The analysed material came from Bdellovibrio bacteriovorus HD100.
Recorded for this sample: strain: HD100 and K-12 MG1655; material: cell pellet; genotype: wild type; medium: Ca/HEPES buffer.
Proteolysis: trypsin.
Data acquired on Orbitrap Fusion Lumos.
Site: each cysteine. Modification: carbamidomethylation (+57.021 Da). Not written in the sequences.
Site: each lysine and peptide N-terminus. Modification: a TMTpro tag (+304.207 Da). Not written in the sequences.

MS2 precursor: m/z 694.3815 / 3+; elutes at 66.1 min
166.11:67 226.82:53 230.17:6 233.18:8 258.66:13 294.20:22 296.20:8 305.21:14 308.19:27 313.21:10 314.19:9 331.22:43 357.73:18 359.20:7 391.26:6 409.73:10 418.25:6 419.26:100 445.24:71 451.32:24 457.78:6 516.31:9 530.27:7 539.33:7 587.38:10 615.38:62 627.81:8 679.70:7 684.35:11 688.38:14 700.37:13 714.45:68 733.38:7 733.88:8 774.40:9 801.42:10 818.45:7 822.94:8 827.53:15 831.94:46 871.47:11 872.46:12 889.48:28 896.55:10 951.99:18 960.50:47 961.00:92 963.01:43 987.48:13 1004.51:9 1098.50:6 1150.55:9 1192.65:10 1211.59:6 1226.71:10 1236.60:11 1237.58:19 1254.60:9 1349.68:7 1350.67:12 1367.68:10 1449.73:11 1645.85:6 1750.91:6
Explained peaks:
y2++: 166.11
int(PVV): 296.20
whole tag: 305.21
y2-H2O: 313.21
y2-NH3: 314.19
y2: 331.22
y6++: 359.20
a1: 391.26
y7++: 409.73
b1: 419.26
y8++: 445.24
b2: 516.31
y4-NH3: 530.27
a3: 587.38
b3: 615.38
y11++: 627.81
y12++: 684.35
precursor-H2O+++: 688.38
y6-NH3: 700.37
b4: 714.45
y13++: 733.88
y7-NH3: 801.42
y7: 818.45
y15-H2O++: 822.94
b5: 827.53
y15++: 831.94
y8-H2O: 871.47
y8-NH3: 872.46
y8: 889.48
b6-H2O: 896.55
y9-NH3: 987.48
y9: 1004.51
y10-NH3: 1150.55
b8: 1192.65
y11-H2O: 1236.60
y11-NH3: 1237.58
y11: 1254.60
y12-H2O: 1349.68
y12-NH3: 1350.67
y12: 1367.68
y13-NH3: 1449.73
y15-NH3: 1645.85
b14: 1750.91
Possible sequences:
1. NPVVLSYDATGLTDRR - firm, 99%
Modifications: only the fixed ones | Molecular formula: C84[13C]7H150N24[15N]2O29 | Theoretical neutral mass: 2080.1238 Da | Precursor mass error: -0.5 ppm | Matched intensity: 66% | Bond coverage: 10 of 15 | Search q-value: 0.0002 | Protein match: Peptidase C1A papain C-terminal domain-containing protein (Bd3247, Q6MIB8) | Precursor neutral mass: 2080.123 Da